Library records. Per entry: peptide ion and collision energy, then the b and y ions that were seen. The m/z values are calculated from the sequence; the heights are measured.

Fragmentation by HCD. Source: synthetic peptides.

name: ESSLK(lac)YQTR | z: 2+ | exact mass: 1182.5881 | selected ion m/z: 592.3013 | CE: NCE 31
peak_mz Abundance label
175.119 13.3 y1
217.082 7.0 b2
276.167 18.2 y2
284.148 0.4 y4++
304.114 6.8 b3
309.161 0.2 b5++
384.206 11.5 y5++
404.225 28.2 y3
417.198 3.1 b4
440.748 7.5 y6++
484.264 1.8 y7++
527.780 0.1 y8++
567.289 100.0 y4
617.314 0.8 b5
767.405 67.2 y5
880.489 17.8 y6
908.436 0.5 b7
967.521 21.9 y7
1009.484 0.2 b8
1054.553 3.4 y8

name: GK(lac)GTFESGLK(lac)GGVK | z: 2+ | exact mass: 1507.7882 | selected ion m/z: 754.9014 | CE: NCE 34
peak_mz Abundance label
147.113 24.7 y1
246.181 2.8 y2
258.145 58.1 b2
303.203 8.2 y3
315.166 33.9 b3
360.224 43.2 y4
416.214 7.7 b4
560.340 36.4 y5
673.424 10.0 y6
692.325 4.9 b6
730.446 35.2 y7
817.478 79.7 y8
946.520 53.9 y9
949.463 60.3 b9
1093.589 64.7 y10
1194.636 24.7 y11
1251.658 100.0 y12

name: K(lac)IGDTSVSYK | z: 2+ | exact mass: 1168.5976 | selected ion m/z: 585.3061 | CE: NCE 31
peak_mz Abundance label
147.113 10.2 y1
310.176 9.3 y2
314.207 15.1 b2
371.229 3.8 b3
397.208 20.2 y3
430.722 0.6 b8++
485.248 0.3 y9++
486.256 2.2 b4
496.277 4.5 y4
583.309 5.2 y5
587.304 0.6 b5
674.336 0.3 b6
684.356 13.0 y6
773.404 0.4 b7
799.383 4.2 y7
856.405 100.0 y8
860.436 0.3 b8
969.489 16.6 y9
1023.499 0.2 b9

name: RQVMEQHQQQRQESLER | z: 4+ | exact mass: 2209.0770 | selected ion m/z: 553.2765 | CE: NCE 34
peak_mz Abundance label
175.119 36.3 y1
384.235 29.7 b3
455.222 8.8 b7++
480.243 31.7 y11+++
504.278 17.7 y4
515.276 13.7 b4
519.251 21.8 b8++
523.273 25.1 y8++
569.609 10.5 b13+++
587.302 54.6 y9++
644.318 51.7 b5
651.331 100.0 y10++
719.861 37.2 y11++
772.377 48.7 b6
848.411 13.3 y13++

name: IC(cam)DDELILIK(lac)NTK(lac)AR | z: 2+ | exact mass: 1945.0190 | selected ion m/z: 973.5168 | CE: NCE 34
peak_mz Abundance label
175.119 30.1 y1
246.156 7.8 y2
446.272 5.1 y3
547.320 7.9 y4
661.363 25.6 y5
861.479 57.9 y6
974.563 84.6 y7
1087.647 100.0 y8
1200.731 48.7 y9
1313.815 16.6 y10
1442.858 5.8 y11
1557.885 3.3 y12
1672.912 11.2 y13